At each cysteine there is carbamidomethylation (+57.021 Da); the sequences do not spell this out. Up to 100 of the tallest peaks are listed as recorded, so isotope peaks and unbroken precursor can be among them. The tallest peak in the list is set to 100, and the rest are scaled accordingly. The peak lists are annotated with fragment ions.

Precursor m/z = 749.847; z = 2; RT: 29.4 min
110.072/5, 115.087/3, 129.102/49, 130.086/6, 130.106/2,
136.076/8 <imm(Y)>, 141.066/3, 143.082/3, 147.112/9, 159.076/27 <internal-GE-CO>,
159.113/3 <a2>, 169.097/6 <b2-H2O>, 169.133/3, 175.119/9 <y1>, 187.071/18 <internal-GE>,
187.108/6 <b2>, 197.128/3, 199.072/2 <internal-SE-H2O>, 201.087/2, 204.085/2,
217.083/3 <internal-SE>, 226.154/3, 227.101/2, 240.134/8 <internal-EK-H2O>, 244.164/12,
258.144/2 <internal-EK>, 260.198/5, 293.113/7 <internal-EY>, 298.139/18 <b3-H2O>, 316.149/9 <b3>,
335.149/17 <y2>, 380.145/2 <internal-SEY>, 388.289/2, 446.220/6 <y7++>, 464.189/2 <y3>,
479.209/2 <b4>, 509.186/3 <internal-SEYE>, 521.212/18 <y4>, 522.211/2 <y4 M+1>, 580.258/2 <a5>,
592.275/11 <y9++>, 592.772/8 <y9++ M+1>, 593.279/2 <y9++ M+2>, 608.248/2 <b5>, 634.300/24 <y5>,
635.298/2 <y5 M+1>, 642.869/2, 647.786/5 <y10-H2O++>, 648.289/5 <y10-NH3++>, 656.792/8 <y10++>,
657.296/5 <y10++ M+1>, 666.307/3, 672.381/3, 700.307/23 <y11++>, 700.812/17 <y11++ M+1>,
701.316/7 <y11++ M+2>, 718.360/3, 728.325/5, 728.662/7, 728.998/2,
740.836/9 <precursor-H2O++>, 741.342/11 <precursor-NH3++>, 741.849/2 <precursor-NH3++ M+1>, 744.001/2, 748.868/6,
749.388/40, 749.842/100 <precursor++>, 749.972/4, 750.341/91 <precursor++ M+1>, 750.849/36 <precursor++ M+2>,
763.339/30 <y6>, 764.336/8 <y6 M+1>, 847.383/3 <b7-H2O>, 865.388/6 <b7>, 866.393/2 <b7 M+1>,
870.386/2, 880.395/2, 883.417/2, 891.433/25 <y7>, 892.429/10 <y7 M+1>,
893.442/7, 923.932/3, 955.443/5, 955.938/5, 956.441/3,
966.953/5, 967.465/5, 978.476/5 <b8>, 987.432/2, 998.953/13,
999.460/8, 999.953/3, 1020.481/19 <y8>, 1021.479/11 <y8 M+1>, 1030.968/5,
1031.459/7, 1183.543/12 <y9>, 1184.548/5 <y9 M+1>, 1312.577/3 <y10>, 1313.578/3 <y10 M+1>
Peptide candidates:
1. VSEYEKELGECR 0.99
Modifications: only the fixed ones; Molecular formula: C62H99N17O24S; Theoretical neutral mass: 1497.6770 Da; Explained intensity: 72%; Bonds covered: 11 of 11; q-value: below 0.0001; Precursor neutral mass: 1497.679 Da

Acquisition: Sample: Nasonia vitripennis. Enzyme used for proteolysis: trypsin. Instrument: Q Exactive HF.